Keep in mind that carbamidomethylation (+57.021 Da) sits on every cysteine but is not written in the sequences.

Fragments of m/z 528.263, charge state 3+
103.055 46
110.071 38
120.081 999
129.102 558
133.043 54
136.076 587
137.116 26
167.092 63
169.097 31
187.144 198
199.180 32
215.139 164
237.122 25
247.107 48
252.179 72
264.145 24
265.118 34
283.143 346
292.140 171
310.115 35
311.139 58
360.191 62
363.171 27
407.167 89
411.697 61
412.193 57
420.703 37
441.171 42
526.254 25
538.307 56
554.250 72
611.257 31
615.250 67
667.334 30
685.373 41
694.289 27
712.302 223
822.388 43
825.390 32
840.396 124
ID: DSTHLICAFANTPK[+8.0142]
Posterior probability: 0.80
Runners-up: none found
Assignments: 110.071 (immonium H); 120.081 (immonium F); 133.043 (immonium C(cam)); 137.116 (y1-H2O); 252.179 (y2); 441.171 (b4); 538.307 (y5); 554.250 (b5); 667.334 (b6); 685.373 (y6)

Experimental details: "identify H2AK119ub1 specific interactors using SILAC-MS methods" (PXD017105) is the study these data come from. The analysed material came from Homo sapiens. Sample conditions: strain: HEK293T; material: nuclear extract pull-down; extract: mononucleosome pull-down, in-gel digest; bait: H2AK119ub1 mononucleosome and unmodified H2A mononucleosome mixed. The digestion used trypsin. Setup: Q Exactive, HCD.